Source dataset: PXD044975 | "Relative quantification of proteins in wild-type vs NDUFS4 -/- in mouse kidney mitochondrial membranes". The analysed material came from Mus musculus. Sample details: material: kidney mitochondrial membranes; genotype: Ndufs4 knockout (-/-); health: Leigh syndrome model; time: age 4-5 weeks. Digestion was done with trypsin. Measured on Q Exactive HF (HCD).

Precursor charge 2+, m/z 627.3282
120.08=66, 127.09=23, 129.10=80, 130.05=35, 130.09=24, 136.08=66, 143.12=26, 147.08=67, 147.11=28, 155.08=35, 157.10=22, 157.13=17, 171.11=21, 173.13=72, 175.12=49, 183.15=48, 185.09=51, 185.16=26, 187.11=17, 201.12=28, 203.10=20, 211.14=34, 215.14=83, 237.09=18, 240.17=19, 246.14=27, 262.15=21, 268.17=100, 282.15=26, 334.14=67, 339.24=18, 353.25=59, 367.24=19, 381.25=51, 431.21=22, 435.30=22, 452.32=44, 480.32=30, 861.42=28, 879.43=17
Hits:
  QNHVVDVSVAVS, low, 55%
Precursor neutral mass: 1252.642 Da
Fragment ions:
y2-H2O 187.11
b8-H2O 2+ 431.21
b8-H2O 861.42
b8 879.43